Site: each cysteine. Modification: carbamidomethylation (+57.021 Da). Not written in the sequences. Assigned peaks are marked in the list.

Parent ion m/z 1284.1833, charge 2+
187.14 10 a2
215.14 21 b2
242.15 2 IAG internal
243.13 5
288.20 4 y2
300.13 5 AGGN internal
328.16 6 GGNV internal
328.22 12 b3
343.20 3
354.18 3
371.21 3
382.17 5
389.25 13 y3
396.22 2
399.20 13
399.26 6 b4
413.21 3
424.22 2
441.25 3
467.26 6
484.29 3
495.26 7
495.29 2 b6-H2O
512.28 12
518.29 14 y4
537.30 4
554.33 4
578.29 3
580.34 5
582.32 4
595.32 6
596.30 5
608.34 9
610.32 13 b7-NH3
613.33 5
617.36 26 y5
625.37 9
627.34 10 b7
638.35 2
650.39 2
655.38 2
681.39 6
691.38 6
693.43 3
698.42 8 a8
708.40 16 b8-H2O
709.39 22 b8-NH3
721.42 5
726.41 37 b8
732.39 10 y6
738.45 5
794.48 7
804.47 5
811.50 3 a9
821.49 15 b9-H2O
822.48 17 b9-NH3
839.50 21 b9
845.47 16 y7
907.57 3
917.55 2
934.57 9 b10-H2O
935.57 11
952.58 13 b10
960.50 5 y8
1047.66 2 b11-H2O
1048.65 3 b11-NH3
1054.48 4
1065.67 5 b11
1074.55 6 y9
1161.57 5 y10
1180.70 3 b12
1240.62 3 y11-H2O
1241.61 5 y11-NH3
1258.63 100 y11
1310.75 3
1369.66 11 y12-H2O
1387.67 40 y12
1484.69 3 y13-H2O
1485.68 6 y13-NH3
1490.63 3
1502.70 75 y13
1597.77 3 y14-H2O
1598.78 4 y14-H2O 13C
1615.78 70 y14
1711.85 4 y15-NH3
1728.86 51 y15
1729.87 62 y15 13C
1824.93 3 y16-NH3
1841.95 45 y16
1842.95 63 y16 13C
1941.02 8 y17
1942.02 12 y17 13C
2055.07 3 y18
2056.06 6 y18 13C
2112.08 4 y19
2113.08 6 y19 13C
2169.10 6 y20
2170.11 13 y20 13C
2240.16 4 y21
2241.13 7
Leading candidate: TLIAGGNVLLLDEPSNDLDVETLR [0.99]
Cleavages seen: 21 of 23 | From protein: Energy-dependent translational throttle protein EttA (ettA, Q0K6E2) | Precursor neutral mass: 2566.352 Da | Order not shown by the fragments: T1-L2, L23-R24

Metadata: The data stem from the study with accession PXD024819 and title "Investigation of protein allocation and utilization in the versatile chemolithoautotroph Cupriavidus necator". In terms of species, the sample is from Cupriavidus necator H16. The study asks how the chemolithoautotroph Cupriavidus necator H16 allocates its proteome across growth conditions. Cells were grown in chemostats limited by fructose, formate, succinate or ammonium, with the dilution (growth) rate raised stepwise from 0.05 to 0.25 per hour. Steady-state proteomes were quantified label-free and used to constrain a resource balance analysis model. The sample: strain: H16 (DSM 428); genome: GCA_000009285.2; material: whole cells; setting: chemostat steady state; medium: minimal medium, ammonium limitation (fructose carbon source); dilution rate: 0.20 per hour. Proteolysis was carried out with trypsin. MS instrument: Q Exactive HF | fragmentation: HCD.